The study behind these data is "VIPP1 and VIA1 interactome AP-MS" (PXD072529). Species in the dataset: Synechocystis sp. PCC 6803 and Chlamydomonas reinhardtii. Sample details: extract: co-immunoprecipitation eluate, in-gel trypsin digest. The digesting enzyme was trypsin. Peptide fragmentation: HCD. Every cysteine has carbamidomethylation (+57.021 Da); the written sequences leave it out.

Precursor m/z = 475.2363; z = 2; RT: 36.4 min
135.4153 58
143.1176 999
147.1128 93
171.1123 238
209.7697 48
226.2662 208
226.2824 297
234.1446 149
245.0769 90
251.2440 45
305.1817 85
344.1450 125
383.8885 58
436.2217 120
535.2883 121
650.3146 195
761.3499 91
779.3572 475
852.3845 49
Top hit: AVEDVMASK
Chance of being right: 99%
Other contenders: n/a
Modified residues: none
Theoretical neutral mass: 948.4586 Da
Precursor mass error: -0.6 ppm
Intensity explained: 78%
Backbone bonds with an ion: 7 of 8
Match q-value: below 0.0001
Organism: Chlamydomonas reinhardtii
Neutral mass: 948.458 Da
Stretches of unproven order: A1-V2
Peak identities: a2+ at 143.1176, y1+ at 147.1128, b2+ at 171.1123, y2+ at 234.1446, int. ED at 245.0769, y3+ at 305.1817, int. VED at 344.1450, y4+ at 436.2217, y5+ at 535.2883, y6+ at 650.3146, y7-H2O+ at 761.3499, y7+ at 779.3572